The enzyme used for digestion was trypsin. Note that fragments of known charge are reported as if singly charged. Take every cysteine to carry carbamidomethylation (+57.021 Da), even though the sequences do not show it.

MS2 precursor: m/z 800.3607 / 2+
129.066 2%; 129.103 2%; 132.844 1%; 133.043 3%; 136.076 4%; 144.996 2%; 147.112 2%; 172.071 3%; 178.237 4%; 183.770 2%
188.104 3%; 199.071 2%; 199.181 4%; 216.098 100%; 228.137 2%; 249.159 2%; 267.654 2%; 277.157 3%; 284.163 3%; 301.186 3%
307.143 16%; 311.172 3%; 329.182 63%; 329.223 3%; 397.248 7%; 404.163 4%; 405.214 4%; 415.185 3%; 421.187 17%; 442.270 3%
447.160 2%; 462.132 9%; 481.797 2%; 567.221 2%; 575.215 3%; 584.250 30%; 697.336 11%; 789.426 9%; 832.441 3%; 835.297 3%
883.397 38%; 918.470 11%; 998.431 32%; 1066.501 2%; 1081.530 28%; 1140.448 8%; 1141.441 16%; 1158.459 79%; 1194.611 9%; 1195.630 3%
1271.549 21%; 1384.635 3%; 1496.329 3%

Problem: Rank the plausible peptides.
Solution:
  TNLICN(deam)GEIYNCK - 0.99

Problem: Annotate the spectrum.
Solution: 147.112 is y1+, 307.143 is y2+, 421.187 is y3+, 584.250 is y4+, 697.336 is y5+, 883.397 is y7+, 998.431 is y8+, 1158.459 is y9+, 1271.549 is y10+, 1384.635 is y11+, 216.098 is b2+, 329.182 is b3+, 442.270 is b4+, 129.103 is y1-H2O+, 404.163 is y3-NH3+, 567.221 is y4-NH3+, 1140.448 is y9-H2O+, 1141.441 is y9-NH3+, 199.071 is b2-NH3+, 311.172 is b3-H2O+, 188.104 is a2+, 301.186 is a3+, 228.137 is internal-NL, 249.159 is internal-IY-CO, 277.157 is internal-IY, 415.185 is internal-N(deam)GEI, 462.132 is internal-CN(deam)GE, 133.043 is imm(C(cam)), 136.076 is imm(Y)

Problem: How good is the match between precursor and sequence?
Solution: Computed m/z 800.3607, giving 0.0 ppm error.